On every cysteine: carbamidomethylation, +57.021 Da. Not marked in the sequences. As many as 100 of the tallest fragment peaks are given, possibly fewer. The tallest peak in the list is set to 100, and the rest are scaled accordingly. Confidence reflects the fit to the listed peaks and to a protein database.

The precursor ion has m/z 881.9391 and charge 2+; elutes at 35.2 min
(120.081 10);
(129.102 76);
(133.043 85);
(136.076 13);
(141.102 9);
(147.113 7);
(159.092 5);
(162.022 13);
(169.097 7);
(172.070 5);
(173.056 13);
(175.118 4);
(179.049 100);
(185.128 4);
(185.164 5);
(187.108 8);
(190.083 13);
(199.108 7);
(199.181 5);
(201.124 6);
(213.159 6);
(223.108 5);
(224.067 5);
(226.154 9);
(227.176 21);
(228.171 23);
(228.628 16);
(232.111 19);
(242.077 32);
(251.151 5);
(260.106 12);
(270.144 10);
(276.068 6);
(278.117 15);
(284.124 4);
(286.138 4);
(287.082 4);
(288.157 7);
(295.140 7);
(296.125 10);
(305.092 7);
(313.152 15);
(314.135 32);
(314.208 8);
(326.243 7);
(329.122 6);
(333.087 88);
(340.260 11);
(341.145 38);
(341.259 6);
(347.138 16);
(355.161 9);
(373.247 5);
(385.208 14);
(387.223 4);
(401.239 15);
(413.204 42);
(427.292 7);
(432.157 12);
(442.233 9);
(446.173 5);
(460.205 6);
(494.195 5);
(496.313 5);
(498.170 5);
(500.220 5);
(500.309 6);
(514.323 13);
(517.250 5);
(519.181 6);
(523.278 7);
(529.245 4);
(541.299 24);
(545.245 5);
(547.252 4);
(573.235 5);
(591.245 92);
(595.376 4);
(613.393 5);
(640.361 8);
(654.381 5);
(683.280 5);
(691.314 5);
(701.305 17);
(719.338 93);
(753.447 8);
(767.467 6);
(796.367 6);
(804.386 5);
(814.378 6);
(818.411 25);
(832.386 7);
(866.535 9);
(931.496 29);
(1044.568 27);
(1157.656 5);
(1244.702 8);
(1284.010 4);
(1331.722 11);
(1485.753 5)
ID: GDCVSSLILVKPTDVC, 99%
Calculated mass: 1761.8641 Da; Precursor mass error: -0.3 ppm; Intensity explained: 58%; Bonds covered: 13 of 15; Order taken from the database: G1-D2, T13-D14
Identified fragments:
mz,ion
133.043,immonium C(cam)
173.056,b2
179.049,y1
260.106,y2-H2O
270.144,SSL-H2O internal
278.117,y2
288.157,SSL internal
296.125,PTD-H2O internal
305.092,a3
314.135,PTD internal
314.208,SLI internal
326.243,ILV internal
333.087,b3
340.260,LIL internal
347.138,CVS internal
387.223,VSSL internal
401.239,SSLI internal
413.204,PTDV internal
427.292,SLIL internal
432.157,b4
442.233,KPTD internal
494.195,y4
519.181,b5
573.235,y5-H2O
591.245,y5
701.305,b7-H2O
719.338,y6
814.378,b8-H2O
818.411,y7
832.386,b8
931.496,y8
1044.568,y9
1157.656,y10
1244.702,y11
1331.722,y12
1485.753,b14

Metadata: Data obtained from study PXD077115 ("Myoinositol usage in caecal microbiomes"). The analysed material came from Gallus gallus. Peptides were produced with trypsin as the protease. How were the spectra acquired? On Q Exactive HF, using HCD.